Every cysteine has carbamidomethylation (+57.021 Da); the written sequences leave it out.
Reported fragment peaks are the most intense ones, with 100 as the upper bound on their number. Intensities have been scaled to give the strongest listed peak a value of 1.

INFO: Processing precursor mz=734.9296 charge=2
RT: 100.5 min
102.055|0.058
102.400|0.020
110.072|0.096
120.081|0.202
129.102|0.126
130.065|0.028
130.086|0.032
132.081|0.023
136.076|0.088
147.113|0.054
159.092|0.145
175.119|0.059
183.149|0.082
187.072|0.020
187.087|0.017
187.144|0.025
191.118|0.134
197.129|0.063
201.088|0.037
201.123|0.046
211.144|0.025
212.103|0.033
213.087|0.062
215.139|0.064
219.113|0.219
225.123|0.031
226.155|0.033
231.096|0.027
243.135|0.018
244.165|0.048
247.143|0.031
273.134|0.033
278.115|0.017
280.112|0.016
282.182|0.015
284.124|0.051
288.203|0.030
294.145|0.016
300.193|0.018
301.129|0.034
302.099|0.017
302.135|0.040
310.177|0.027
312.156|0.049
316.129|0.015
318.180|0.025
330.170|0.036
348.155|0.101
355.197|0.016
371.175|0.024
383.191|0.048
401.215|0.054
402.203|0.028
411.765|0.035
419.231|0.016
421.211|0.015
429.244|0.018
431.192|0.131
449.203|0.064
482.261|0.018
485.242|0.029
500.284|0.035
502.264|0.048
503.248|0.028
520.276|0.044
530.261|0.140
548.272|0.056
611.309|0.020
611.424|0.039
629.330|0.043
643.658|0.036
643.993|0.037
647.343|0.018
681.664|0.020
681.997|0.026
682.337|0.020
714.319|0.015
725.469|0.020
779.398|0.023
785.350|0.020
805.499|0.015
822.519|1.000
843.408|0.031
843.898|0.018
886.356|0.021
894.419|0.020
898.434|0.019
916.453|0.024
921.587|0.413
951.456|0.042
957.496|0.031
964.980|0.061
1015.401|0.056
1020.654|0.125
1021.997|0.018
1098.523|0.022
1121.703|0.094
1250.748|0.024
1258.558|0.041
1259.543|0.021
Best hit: FAETVVPNPIIIR - very strong, 99%
Molecular formula: C69H113N17O18 | Calculated monoisotopic mass: 1467.8449 Da | Precursor mass error: -0.2 ppm | Explained intensity: 62% | Backbone bonds with an ion: 9 of 12 | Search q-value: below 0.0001 | Organism: Nematostella vectensis | Neutral mass: 1467.845 Da
Fragment matches:
102.055	imm(E)
120.081	imm(F)
175.119	y1
183.149	int. PI-28
191.118	a2
197.129	int. VP
201.088	int. AE
201.123	int. TV
211.144	int. PI
212.103	int. PN
213.087	int. ET-18
219.113	b2
231.096	int. ET
282.182	int. TVV-18
284.124	int. AET-18
288.203	y2
300.193	int. TVV
302.135	int. AET
348.155	b3
411.765	y7^2
421.211	a4
431.192	b4-18
449.203	b4
520.276	a5
530.261	b5-18
548.272	b5
611.424	y5
629.330	b6-18
647.343	b6
725.469	y6
805.499	y7-17
822.519	y7
921.587	y8
1020.654	y9
1121.703	y10
1250.748	y11

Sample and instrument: The material is from Nematostella vectensis. Protein digestion was performed with trypsin. Fragmentation was carried out by HCD, with Q Exactive as the instrument.